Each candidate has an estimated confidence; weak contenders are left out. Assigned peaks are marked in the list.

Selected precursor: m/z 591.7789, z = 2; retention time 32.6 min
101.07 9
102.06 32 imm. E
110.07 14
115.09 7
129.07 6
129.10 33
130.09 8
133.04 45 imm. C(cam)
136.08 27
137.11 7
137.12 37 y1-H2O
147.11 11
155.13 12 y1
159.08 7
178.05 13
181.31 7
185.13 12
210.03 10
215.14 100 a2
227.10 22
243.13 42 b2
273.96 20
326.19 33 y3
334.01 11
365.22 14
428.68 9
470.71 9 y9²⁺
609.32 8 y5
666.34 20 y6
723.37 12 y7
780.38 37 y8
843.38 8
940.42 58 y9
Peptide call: LEC[Carbamidomethyl]GGGPWGNK[Label:13C(6)15N(2)]
Est. probability: 0.99
Monoisotopic mass: 1181.5379 Da
Cleavages seen: 7 of 10
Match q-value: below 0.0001
From protein: Aldehyde dehydrogenase 1A1 (ALDH1A1, P00352)
Position in protein: 368-378
Order not fixed by the main ion series: L1-E2, P7-W8, G9-N10

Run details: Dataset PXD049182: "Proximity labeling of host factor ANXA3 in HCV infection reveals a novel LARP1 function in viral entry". The study looks for host proteins near annexin A3 (ANXA3) in hepatitis C virus-infected hepatoma cells, using BioID2 proximity labeling with SILAC quantification. ANXA3-BioID2 or BioID2-only cells, HCV-infected or uninfected, were biotin-labeled. Sample details: organism: Homo sapiens; hepatitis C virus; strain: Huh7.5; material: cell lysate streptavidin pull-down; extract: biotinylated proteins, streptavidin enrichment, in-gel trypsin digest. Proteolytic enzyme: trypsin. Instrument: Q Exactive, HCD.